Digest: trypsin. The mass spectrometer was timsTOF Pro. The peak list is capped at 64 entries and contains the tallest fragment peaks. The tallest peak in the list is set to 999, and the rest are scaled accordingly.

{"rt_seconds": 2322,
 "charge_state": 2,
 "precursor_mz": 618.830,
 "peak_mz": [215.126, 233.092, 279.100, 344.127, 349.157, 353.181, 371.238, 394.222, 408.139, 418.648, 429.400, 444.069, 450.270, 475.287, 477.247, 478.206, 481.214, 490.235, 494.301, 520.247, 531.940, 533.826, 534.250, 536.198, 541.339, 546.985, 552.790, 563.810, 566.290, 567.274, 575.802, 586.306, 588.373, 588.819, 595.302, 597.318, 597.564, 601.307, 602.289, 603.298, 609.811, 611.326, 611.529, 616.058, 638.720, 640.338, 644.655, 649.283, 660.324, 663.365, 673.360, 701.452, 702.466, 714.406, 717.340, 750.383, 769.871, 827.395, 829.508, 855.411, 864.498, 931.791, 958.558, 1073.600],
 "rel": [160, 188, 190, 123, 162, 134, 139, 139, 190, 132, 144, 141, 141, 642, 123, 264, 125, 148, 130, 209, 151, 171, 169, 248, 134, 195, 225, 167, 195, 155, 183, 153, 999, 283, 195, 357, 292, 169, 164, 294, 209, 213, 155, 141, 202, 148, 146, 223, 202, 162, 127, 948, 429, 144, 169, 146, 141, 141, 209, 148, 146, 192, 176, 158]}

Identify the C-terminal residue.
K = lysine.

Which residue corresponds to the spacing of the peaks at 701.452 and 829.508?
Peak-to-peak difference 128.056; matches glutamine (Q), residue mass 128.059.

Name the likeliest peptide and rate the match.
YDEQLISQIK
Match probability: 0.99

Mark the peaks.
| m/z | ion |
|---|---|
| 588.37 | y5 |
| 701.45 | y6 |
| 475.29 | y4 |
| 536.20 | b4 |
| 649.28 | b5 |
| 829.51 | y7 |
| 279.10 | b2 |
| 408.14 | b3 |
| 958.56 | y8 |